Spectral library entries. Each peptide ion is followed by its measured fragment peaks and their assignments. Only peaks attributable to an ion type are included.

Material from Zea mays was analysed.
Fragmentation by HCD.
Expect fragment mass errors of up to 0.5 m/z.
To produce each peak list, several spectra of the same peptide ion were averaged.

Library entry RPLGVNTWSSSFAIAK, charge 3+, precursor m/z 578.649
130.14 <34> y1-NH3
147.12 <17> y1
159.08 <100> Imm-W
201.20 <15> y2-NH3
218.18 <17> y2
331.26 <15> y3
424.35 <17> b4
495.45 <18> a5
506.43 <12> b9^2 or b5-NH3
523.46 <29> b5
549.40 <15> y5
636.50 <19> y6
637.46 <51> b6
638.41 <13> b6 13C
720.56 <23> b7-H2O
723.49 <27> y7
738.54 <69> b7
739.53 <21> b7 13C
810.54 <78> y8
811.54 <34> y8 13C
996.62 <12> y9
Estimated probability: 0.99